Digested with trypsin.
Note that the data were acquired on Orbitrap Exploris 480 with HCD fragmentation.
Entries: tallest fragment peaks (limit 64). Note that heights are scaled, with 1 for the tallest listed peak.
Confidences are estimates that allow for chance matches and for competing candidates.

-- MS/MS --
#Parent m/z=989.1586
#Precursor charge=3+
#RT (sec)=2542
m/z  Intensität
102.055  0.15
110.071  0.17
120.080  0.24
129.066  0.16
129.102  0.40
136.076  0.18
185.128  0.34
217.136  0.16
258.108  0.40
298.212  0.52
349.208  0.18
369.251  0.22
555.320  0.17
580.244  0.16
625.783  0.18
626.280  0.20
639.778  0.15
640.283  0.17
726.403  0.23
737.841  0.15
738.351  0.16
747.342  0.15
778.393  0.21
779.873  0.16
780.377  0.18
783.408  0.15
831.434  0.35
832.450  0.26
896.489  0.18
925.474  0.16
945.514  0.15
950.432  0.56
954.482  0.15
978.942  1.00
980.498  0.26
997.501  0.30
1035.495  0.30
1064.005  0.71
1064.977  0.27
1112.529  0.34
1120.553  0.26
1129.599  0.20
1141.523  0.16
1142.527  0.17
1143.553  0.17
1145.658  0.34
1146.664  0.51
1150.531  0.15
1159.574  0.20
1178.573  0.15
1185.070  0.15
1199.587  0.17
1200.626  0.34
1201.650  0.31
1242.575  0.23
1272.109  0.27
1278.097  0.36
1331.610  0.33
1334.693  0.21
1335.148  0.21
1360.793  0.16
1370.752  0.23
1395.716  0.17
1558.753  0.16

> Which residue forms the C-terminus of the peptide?
Lysine, i.e. K.

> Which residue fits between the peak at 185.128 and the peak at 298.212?
Gap of 113.084 observed, consistent with residue mass 113.084 for leucine or isoleucine (L/I).

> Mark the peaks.
349.208 y3 +TTK | 778.393 y7 | 925.474 y8 +F | 1159.574 y10 +YA | 1331.610 y12 +GD | 1558.753 y15 +GGI | 779.873 y15^2 | 950.432 y18^2 +PED | 978.942 y19^2 +G | 1035.495 y20^2 +L | 1064.005 y21^2 +G | 1120.553 y22^2 +L | 1185.070 y23^2 +E | 1242.575 y24^2 +D | 1278.097 y25^2 +A | 185.128 b2 +LA | 298.212 b3 +I | 726.403 b7 | 129.102 y1-H2O | 1142.527 y10-NH3 | 1145.658 b12-H2O | 369.251 int. AILA | 102.055 Imm-E | 120.080 Imm-F | 136.076 Imm-Y | 780.377 y15^2 13C

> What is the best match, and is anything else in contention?
LAILADELGLGPEDGGIGDYAFKDADTTK
ID confidence: 99%
Probable second peptide in the scan: AGEVGSSAMPHKVNPIDFENSEGNLGIANAIFEHLSAK/4 at m/z 988.49, with 129.066 b2 | 258.108 b3 | 831.434 y7 | 1129.599 y10 | 1370.752 y13